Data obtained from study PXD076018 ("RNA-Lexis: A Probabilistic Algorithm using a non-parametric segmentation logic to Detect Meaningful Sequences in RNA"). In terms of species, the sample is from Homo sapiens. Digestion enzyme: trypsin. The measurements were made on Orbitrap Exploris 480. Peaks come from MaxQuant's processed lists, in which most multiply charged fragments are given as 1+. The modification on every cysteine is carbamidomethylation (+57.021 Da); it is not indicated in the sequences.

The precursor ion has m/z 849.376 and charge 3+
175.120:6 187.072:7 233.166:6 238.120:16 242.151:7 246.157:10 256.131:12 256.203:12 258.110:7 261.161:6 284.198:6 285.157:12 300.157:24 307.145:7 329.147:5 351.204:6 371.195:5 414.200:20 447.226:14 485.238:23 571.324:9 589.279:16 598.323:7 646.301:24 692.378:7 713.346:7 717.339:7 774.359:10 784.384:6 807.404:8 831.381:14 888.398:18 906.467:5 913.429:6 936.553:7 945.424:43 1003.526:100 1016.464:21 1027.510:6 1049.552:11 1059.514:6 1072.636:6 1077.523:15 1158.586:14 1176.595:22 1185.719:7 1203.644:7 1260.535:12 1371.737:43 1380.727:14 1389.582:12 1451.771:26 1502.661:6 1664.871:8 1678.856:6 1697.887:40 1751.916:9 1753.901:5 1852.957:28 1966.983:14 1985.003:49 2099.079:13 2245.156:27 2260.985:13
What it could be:
#1 (carb)-LQEALDAEMLEDEAGGGGAGPGGACK (85%)
Calculated mass: 2545.1061 Da; Bond coverage: 19 of 25; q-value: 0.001; Source protein: Heterogeneous nuclear ribonucleoprotein U-like protein 2 (HNRNPUL2, Q1KMD3); Taxon: Homo sapiens; Order taken from the database: L1-Q2, D12-E13, P21-A24, C25-K26
Peak labels: 307.145 (y2); 589.279 (y6); 646.301 (y7); 717.339 (y8); 774.359 (y9); 831.381 (y10); 888.398 (y11); 945.424 (y12); 1016.464 (y13); 1260.535 (y15); 1389.582 (y16); 1502.661 (y17); 285.157 (b2); 414.200 (b3); 485.238 (b4); 598.323 (b5); 713.346 (b6); 784.384 (b7); 913.429 (b8); 258.110 (int. EAG); 300.157 (int. ALD); 329.147 (int. QEA); 371.195 (int. ALDA)